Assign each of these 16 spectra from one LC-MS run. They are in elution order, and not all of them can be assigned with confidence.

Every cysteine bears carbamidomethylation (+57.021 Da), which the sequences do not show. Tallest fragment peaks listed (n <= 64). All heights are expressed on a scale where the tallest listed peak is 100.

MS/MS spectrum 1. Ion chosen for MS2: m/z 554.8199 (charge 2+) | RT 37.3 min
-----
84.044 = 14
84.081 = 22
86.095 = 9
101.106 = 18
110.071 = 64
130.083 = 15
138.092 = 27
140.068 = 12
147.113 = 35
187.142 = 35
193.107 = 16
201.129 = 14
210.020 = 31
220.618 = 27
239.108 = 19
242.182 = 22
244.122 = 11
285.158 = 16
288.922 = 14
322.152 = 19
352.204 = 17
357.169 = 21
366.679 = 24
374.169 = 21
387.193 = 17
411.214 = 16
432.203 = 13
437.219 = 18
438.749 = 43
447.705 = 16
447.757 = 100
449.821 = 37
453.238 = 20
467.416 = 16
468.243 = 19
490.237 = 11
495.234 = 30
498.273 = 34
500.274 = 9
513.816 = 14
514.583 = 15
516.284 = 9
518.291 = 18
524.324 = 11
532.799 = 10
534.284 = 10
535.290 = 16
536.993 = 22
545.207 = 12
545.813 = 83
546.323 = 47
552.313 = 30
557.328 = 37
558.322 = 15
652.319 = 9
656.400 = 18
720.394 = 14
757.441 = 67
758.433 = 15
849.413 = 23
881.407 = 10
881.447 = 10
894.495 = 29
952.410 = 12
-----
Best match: ITHTVPAELK
ID confidence: high, 99%
Other candidates: -
Formula: C50H85N13O15
Intensity explained: 47%
Backbone bonds with an ion: 7 of 9
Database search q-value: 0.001
Neutral mass: 1107.625 Da
Fragment assignments: {"immonium E-H2O": 84.044, "immonium K-NH3": 84.081, "immonium L/I": 86.095, "immonium K": 101.106, "immonium H": 110.071, "y1": 147.113, "a2": 187.142, "b3": 352.204, "y8-H2O²⁺": 438.749, "y8²⁺": 447.757, "b4": 453.238, "y9²⁺": 498.273, "precursor-H2O²⁺": 545.813, "b5": 552.313, "y5": 557.328, "y6": 656.400, "b7": 720.394, "y7": 757.441, "y8": 894.495}

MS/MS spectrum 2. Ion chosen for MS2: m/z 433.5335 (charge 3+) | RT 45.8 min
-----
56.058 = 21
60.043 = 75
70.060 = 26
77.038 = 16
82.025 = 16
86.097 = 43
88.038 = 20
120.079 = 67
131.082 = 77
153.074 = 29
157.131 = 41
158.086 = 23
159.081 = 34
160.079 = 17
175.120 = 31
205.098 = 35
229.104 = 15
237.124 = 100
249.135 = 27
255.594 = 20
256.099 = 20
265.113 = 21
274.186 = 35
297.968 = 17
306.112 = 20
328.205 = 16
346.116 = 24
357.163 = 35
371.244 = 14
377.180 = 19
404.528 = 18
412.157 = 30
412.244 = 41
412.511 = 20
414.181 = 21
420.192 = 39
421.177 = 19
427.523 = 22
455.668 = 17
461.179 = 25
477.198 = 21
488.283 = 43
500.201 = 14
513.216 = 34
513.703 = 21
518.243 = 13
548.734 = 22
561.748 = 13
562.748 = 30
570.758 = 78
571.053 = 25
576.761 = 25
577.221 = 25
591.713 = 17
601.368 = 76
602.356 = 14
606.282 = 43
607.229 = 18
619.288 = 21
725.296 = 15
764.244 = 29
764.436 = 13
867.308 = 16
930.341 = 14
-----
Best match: unassigned
Neutral mass: 1297.579 Da

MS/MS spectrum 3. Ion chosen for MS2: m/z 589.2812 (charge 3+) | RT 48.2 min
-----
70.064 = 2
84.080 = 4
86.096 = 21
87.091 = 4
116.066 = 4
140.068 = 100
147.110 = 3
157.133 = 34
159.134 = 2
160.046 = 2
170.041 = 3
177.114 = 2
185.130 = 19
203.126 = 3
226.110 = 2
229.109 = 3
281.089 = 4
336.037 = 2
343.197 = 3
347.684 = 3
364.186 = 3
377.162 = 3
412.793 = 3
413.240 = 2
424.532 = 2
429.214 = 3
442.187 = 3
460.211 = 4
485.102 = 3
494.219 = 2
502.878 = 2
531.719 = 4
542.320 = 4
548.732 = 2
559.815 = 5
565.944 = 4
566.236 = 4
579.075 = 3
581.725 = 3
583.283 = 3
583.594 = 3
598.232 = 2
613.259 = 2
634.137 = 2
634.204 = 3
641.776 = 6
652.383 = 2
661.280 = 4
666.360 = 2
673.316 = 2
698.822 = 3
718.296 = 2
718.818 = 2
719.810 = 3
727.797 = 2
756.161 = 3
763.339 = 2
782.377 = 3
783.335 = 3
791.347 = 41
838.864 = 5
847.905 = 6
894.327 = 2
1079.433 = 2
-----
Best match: ALGEIGSEEATQPIANK + a potassium ion in place of a proton (+37.956 Da) (site open)
ID confidence: low, 40%
Other candidates: -
Neutral mass: 1764.822 Da
Fragment assignments: {"immonium P": 70.064, "immonium K-NH3": 84.080, "immonium L/I": 86.096, "y1": 147.110, "a2": 157.133, "y5": 542.320, "precursor-NH3³⁺": 583.594, "y12²⁺": 641.776, "y15²⁺": 791.347}

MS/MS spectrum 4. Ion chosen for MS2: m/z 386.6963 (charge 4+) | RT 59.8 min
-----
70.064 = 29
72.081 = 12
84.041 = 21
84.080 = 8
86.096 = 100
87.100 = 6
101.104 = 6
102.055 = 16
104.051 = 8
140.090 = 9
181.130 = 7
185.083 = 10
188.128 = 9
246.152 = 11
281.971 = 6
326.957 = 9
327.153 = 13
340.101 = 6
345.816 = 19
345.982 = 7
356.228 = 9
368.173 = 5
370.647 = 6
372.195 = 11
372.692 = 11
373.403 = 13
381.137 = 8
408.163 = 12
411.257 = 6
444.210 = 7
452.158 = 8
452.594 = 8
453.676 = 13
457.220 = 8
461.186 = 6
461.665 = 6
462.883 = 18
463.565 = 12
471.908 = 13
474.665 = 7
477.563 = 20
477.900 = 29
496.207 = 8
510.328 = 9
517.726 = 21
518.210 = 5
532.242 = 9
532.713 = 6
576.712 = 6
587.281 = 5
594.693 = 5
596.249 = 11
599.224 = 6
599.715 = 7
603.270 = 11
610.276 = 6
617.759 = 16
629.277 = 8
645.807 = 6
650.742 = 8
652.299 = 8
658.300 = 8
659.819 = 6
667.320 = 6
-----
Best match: unknown
Neutral mass: 1542.756 Da

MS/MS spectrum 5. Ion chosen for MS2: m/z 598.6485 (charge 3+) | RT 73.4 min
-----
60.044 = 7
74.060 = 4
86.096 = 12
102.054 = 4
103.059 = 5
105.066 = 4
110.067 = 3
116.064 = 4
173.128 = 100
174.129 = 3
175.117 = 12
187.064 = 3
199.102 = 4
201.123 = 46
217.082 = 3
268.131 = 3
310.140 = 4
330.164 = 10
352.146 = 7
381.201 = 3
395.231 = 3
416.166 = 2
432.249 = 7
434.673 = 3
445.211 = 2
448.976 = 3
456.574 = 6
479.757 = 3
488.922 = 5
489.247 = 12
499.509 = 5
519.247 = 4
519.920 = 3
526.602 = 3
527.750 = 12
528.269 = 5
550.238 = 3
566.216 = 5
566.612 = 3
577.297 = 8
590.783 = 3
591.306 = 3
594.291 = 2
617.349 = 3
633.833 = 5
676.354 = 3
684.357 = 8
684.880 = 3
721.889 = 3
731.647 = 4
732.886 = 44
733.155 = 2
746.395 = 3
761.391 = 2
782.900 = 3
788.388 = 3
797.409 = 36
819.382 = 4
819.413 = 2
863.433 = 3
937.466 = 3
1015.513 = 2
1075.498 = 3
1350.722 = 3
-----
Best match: no peptide assigned
Neutral mass: 1792.924 Da

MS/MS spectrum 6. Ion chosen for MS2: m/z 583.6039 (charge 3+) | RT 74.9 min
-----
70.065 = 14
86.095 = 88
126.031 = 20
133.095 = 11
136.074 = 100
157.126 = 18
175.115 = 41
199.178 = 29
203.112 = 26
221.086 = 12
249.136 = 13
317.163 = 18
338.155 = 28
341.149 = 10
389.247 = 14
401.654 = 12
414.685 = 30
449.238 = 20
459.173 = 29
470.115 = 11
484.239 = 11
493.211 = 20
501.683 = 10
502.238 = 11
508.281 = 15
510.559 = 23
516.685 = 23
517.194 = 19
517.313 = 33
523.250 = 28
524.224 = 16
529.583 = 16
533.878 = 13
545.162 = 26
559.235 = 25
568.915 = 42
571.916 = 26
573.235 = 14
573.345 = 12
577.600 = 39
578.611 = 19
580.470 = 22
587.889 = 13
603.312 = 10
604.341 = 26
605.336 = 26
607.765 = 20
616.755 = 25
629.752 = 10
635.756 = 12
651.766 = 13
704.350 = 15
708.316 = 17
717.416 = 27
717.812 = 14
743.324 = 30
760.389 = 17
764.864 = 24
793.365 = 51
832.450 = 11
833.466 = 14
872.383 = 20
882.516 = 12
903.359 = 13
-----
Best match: YGILSTEDDISQTLR with a calcium ion in place of two protons (+37.947 Da); the site is not settled
ID confidence: fairly high, 90%
Other candidates: -
Neutral mass: 1747.790 Da
Fragment assignments: {"immonium L/I": 86.095, "immonium Y": 136.074, "y1": 175.115, "b2": 221.086, "y3": 389.247, "y8²⁺": 493.211, "y4": 517.313, "precursor-H2O³⁺": 577.600, "y5": 604.341, "y11²⁺": 651.766, "y12²⁺": 708.316, "y6": 717.416, "y13²⁺": 764.864, "y14²⁺": 793.365, "y7": 832.450}

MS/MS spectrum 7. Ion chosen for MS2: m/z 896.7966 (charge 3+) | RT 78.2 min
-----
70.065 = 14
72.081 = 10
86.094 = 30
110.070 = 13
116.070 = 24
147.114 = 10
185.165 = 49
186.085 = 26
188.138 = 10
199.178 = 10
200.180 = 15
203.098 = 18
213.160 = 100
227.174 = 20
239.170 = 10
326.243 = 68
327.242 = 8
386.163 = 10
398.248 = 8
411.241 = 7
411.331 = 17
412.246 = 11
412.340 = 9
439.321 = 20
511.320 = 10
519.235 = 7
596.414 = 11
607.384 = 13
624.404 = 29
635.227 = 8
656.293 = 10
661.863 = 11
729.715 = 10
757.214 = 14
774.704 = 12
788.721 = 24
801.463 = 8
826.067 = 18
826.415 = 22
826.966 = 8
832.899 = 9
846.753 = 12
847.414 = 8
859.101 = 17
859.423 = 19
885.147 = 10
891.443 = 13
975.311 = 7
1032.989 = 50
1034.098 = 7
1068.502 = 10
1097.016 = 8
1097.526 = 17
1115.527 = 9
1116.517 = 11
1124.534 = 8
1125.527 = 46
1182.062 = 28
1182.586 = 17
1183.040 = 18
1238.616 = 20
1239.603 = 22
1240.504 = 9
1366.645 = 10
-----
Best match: LVLIGQPEEEGREQILDIHTQSSP
ID confidence: fairly high, 90%
Other candidates: -
Formula: C116H190N32O41
Intensity explained: 60%
Backbone bonds with an ion: 11 of 23
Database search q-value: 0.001
Neutral mass: 2687.368 Da
Fragment assignments: {"immonium P": 70.065, "immonium V": 72.081, "immonium L/I": 86.094, "immonium H": 110.070, "y1": 116.070, "a2": 185.165, "GQ internal": 186.085, "LI-CO internal": 199.178, "y2": 203.098, "b2": 213.160, "LI internal": 227.174, "b3": 326.243, "a4": 411.331, "b4": 439.321, "y5": 519.235, "b6-NH3": 607.384, "b6": 624.404, "y6": 656.293, "y23³⁺": 859.101, "y18²⁺": 1032.989, "y19²⁺": 1097.016, "y19²⁺ 13C": 1097.526, "y20-H2O²⁺": 1116.517, "y20²⁺": 1125.527, "y21²⁺": 1182.062, "y11": 1238.616}

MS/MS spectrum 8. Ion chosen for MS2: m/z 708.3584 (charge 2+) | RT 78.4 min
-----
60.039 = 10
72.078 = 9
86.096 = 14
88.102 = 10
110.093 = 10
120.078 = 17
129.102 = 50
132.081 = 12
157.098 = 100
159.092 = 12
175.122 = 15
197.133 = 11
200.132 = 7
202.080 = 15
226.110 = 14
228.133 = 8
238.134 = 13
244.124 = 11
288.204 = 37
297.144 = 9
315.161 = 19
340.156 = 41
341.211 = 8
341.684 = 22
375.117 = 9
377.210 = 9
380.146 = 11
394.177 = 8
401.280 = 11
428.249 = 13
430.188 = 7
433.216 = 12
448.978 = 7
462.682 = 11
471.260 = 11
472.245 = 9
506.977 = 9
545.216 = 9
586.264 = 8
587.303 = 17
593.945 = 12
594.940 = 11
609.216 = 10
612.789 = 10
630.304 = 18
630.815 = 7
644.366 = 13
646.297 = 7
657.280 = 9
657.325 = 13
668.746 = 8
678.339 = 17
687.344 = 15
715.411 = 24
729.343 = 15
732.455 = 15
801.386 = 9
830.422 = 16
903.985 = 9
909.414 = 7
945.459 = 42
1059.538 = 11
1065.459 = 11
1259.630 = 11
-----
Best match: [Carbamyl]-LSNLDDANEIIR
ID confidence: fairly high, 90%
Other candidates: -
Formula: C58H98N18O23
Intensity explained: 46%
Backbone bonds with an ion: 9 of 11
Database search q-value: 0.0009
Neutral mass: 1414.702 Da
Fragment assignments: {"immonium L/I": 86.096, "a1": 129.102, "b1": 157.098, "y1": 175.122, "SN internal": 202.080, "NL internal": 228.133, "b2": 244.124, "y2": 288.204, "b3-H2O": 340.156, "y3": 401.280, "b4": 471.260, "y11²⁺": 630.304, "y5": 644.366, "y6": 715.411, "y7": 830.422, "y8": 945.459, "y11": 1259.630}

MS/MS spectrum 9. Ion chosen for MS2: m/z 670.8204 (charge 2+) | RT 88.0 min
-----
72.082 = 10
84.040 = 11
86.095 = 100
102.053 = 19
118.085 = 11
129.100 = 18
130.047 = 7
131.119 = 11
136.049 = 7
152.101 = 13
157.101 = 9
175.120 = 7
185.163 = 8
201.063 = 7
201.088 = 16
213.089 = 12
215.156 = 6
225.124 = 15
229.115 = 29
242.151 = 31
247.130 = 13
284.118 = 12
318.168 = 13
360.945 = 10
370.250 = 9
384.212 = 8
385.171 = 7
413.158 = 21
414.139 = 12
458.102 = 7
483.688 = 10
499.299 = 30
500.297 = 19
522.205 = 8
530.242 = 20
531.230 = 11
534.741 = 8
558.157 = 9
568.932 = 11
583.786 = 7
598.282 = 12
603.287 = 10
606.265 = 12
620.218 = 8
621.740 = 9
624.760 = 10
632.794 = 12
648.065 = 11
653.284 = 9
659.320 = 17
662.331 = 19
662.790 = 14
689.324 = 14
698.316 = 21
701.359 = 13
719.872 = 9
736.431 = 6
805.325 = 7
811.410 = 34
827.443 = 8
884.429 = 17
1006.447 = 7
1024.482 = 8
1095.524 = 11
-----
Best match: [Carbamyl]-LFEHQLPDAEV
ID confidence: fairly high, 85%
Other candidates: -
Formula: C60H89N15O20
Intensity explained: 33%
Backbone bonds with an ion: 5 of 10
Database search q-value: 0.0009
Neutral mass: 1339.626 Da
Fragment assignments: {"immonium V": 72.082, "immonium L/I": 86.095, "y1": 118.085, "a1": 129.100, "y2-H2O": 229.115, "y2": 247.130, "y3": 318.168, "y5": 530.242, "y10-H2O²⁺": 583.786, "b10-H2O²⁺": 603.287, "b5": 698.316, "b6": 811.410, "b8-NH3": 1006.447}

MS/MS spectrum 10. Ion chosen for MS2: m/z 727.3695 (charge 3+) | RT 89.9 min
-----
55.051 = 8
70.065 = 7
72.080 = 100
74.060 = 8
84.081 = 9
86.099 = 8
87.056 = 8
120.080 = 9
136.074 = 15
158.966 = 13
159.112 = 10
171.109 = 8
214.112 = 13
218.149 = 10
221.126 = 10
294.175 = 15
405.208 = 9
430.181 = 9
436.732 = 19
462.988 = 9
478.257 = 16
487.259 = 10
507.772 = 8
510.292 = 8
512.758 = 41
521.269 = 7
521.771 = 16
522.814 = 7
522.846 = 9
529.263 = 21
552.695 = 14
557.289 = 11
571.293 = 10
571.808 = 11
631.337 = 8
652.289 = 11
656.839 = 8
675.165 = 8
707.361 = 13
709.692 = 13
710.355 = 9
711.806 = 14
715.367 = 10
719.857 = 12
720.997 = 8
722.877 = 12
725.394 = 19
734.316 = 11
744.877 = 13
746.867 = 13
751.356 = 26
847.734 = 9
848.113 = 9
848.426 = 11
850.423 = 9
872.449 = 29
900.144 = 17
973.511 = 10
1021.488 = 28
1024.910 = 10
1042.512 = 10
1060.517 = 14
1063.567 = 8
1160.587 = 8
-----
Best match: [Carbamyl]-RVETPVFTSVGNVVNDEFK
ID confidence: medium, 65%
Other candidates: -
Neutral mass: 2179.087 Da
Fragment assignments: {"immonium P": 70.065, "immonium V": 72.080, "y1²⁺": 74.060, "immonium K-NH3": 84.081, "immonium F": 120.080, "y2": 294.175, "y3-H2O": 405.208, "b7²⁺": 436.732, "b8-H2O²⁺": 478.257, "b8²⁺": 487.259, "b9-H2O²⁺": 521.771, "b4": 529.263, "b10-H2O²⁺": 571.293, "PVFTSV internal": 631.337, "y5": 652.289, "b12-H2O²⁺": 656.839, "b13²⁺": 715.367, "y13-NH3²⁺": 719.857, "b6": 725.394, "y6-NH3": 734.316, "y6": 751.356, "y7": 850.423, "b7": 872.449, "b8": 973.511, "y9": 1021.488, "b9-H2O": 1042.512, "b9": 1060.517}

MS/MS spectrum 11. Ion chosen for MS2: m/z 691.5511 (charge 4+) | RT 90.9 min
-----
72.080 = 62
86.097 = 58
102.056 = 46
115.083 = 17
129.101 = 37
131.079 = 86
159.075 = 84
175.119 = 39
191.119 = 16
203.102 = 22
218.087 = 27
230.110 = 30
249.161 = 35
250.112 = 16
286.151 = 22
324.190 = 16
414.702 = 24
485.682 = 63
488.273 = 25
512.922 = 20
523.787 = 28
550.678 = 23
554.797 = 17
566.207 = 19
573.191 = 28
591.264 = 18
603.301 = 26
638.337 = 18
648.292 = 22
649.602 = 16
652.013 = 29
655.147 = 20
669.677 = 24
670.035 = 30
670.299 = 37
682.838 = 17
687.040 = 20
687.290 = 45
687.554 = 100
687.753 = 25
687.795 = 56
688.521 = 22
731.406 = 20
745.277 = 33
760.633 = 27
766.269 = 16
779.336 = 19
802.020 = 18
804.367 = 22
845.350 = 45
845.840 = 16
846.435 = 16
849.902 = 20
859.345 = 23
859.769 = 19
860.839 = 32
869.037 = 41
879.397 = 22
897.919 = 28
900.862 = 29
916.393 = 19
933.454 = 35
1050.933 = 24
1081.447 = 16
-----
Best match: SAAMDELVDEGAFDEVLSDKDAIER with a calcium ion in place of two protons (+37.947 Da); the site is not settled
ID confidence: low, 40%
Other candidates: -
Neutral mass: 2762.175 Da
Fragment assignments: {"immonium V": 72.080, "immonium L/I": 86.097, "a2": 131.079, "b2": 159.075, "y1": 175.119, "b3": 230.110, "y2-H2O": 286.151, "y4": 488.273, "y13³⁺": 512.922, "y9²⁺": 523.787, "y5": 603.301, "y17³⁺": 649.602, "precursor-H2O⁴⁺": 687.040, "precursor-NH3⁴⁺": 687.290, "y6": 731.406, "y22³⁺": 845.350, "y7": 846.435, "y23³⁺": 869.037, "y8": 933.454}

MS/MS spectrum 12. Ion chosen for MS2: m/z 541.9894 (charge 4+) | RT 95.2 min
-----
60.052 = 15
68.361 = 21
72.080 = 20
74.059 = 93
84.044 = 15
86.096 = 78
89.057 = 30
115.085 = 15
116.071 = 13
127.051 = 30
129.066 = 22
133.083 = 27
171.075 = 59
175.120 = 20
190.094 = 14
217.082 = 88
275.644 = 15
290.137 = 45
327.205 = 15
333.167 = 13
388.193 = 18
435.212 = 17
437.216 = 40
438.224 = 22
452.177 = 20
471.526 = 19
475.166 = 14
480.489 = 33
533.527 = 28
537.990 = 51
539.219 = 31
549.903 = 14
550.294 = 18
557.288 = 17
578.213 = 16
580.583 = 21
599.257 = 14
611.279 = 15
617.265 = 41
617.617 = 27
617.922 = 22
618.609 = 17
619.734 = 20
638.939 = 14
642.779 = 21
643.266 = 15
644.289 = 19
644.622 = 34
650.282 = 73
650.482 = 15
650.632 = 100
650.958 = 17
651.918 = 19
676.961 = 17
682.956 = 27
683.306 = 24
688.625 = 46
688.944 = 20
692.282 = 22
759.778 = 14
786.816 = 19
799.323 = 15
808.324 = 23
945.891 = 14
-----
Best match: TDVLDRIDQDYQDIFDR + a calcium ion in place of two protons (+37.947 Da) (site open)
ID confidence: low, 40%
Other candidates: -
Neutral mass: 2163.928 Da
Fragment assignments: {"immonium V": 72.080, "a1": 74.059, "immonium Q-NH3": 84.044, "immonium L/I": 86.096, "y1": 175.120, "b2": 217.082, "y5²⁺": 333.167, "y6-H2O²⁺": 388.193, "y3": 437.216, "y4": 550.294, "y14³⁺": 617.265, "y16³⁺": 688.625, "b13-H2O²⁺": 799.323, "b13²⁺": 808.324}

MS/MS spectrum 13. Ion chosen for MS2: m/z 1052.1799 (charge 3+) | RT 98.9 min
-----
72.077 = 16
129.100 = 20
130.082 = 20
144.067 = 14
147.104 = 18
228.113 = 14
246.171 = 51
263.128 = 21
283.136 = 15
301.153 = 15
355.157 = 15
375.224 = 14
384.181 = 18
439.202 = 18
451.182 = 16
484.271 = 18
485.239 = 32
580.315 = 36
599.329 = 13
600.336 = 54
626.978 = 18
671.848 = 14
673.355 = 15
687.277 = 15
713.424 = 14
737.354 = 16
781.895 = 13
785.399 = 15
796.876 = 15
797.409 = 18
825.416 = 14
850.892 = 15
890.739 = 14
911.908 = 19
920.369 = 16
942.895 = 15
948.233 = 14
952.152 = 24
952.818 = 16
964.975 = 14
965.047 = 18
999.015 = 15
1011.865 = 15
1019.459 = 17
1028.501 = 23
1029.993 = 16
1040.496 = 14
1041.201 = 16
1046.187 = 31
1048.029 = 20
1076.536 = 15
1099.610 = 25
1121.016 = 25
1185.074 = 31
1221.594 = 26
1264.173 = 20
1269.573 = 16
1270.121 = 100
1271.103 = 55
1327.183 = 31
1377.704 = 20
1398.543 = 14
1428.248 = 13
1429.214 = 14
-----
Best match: GGSVTTLGLEEDGIAAVYGNELGSEIPQEVK plus a sodium ion in place of a proton (+21.982 Da), site not determined
ID confidence: low, 40%
Other candidates: -
Neutral mass: 3153.518 Da
Fragment assignments: {"b4-H2O": 283.136, "b4": 301.153, "y3": 375.224, "GLEE[Cation:Na] internal": 451.182, "b6-H2O": 485.239, "y5": 600.336, "y12²⁺": 671.848, "b8": 673.355, "y6": 713.424, "y14²⁺": 781.895, "precursor-H2O³⁺": 1046.187, "y10": 1099.610, "y22²⁺": 1185.074, "y24²⁺": 1270.121}

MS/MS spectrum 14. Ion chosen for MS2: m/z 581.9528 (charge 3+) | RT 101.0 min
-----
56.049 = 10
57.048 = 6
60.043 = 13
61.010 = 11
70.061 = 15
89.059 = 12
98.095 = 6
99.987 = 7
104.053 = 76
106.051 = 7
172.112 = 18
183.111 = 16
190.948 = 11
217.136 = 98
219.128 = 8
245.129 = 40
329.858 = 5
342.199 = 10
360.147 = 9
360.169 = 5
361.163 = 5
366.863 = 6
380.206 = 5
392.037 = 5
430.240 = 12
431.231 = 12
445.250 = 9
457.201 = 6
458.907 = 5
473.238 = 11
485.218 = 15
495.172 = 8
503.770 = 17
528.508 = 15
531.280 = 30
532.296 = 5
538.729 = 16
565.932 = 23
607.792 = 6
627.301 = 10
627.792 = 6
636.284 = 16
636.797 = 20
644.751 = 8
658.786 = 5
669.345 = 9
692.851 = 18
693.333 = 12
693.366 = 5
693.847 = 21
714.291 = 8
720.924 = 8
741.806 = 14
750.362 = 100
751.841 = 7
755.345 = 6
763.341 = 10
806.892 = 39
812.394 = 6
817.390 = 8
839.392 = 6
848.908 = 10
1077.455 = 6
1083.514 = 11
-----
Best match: no peptide assigned
Neutral mass: 1742.837 Da

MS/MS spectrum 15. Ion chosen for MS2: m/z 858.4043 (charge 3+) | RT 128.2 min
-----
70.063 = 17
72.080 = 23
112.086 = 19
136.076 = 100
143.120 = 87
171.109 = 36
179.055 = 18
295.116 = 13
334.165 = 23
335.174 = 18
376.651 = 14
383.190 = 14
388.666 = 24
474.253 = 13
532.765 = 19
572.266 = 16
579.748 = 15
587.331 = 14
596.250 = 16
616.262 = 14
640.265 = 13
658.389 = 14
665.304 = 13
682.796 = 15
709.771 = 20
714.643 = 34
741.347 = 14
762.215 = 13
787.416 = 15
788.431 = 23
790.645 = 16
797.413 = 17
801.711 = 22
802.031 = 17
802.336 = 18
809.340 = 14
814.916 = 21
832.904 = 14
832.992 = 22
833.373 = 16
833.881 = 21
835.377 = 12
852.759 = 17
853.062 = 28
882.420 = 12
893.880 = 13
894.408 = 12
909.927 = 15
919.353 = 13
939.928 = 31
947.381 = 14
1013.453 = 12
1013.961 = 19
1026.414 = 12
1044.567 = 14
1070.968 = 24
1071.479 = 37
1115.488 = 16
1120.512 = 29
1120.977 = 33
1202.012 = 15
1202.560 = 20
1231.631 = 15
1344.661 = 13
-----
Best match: AVYVDFDVPADLADSAVEALEVAR + a calcium ion in place of two protons (+37.947 Da) (site open)
ID confidence: low, 40%
Other candidates: -
Neutral mass: 2572.191 Da
Fragment assignments: {"immonium P": 70.063, "immonium V": 72.080, "immonium R-NH3": 112.086, "immonium Y": 136.076, "a2": 143.120, "b2": 171.109, "DVPA internal": 383.190, "y6": 658.389, "y7": 787.416, "y16²⁺": 832.904, "y17²⁺": 882.420, "y18²⁺": 939.928, "y19²⁺": 1013.453, "y19²⁺ 13C": 1013.961, "y10": 1044.567, "y20²⁺": 1070.968, "y20²⁺ 13C": 1071.479, "y21²⁺": 1120.512}

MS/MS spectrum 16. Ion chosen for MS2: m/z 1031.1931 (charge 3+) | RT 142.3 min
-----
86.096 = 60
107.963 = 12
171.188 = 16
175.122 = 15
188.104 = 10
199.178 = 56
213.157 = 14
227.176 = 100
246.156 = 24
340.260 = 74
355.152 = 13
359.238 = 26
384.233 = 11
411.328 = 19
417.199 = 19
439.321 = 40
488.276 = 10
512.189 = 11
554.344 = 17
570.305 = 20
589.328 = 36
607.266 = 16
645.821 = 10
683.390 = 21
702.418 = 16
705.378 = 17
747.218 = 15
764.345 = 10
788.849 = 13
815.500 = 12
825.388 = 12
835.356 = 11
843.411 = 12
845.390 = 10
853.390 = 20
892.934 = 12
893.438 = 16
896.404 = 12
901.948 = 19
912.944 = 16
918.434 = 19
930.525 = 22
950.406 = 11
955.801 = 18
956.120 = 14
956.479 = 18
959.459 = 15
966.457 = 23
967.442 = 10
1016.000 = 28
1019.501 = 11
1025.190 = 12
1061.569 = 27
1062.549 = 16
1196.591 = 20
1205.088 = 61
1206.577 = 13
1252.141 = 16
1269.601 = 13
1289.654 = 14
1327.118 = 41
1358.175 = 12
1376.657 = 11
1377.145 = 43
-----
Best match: no peptide assigned
Neutral mass: 3090.557 Da

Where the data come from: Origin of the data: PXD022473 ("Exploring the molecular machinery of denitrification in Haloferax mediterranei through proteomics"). The sample derives from Haloferax mediterranei ATCC 33500. Sample conditions: strain: R-4 (ATCC 33500); material: membrane fraction (detergent micelles); genotype: wild type; treatment: anaerobic with 50 mM nitrate (denitrifying); time: 6 days anaerobic incubation; medium: 20% salt water with 0.5% yeast extract; extract: Triton X-100 solubilised membrane proteins; method: reversed-phase peptide LC, positive ESI QTOF, Auto MS/MS. Proteins were subjected to digestion with trypsin. These are CID spectra.